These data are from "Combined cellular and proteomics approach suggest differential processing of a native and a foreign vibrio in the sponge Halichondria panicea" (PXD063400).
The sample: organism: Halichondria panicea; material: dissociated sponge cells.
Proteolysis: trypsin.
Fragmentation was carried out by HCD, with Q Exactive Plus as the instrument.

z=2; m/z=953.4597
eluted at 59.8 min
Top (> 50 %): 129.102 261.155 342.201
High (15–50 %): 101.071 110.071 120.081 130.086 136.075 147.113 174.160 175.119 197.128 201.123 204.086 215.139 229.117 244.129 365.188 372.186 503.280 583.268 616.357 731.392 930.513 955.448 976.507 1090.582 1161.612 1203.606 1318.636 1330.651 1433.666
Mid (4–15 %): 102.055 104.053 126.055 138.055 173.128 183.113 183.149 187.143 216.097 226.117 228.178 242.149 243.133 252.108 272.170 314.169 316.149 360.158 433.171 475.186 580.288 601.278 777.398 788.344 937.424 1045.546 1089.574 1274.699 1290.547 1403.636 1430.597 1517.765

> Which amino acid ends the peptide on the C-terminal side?
The residue is lysine (K).

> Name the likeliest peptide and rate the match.
LDLMDDGTDAKDILENK
Certainty: 0.99
Next best: none

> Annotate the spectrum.
102.055 = immonium E | 104.053 = immonium M | 129.102 = y1-H2O | 130.086 = y1-NH3 | 147.113 = y1 | 201.123 = a2 | 229.117 = b2 | 244.129 = y2-NH3 | 261.155 = y2 | 342.201 = b3 | 360.158 = DLM internal | 372.186 = y3-H2O | 475.186 = DLMD internal | 503.280 = y4 | 616.357 = y5 | 731.392 = y6 | 930.513 = y8 | 1045.546 = y9 | 1203.606 = y11 | 1290.547 = b12 | 1318.636 = y12 | 1403.636 = b13 | 1433.666 = y13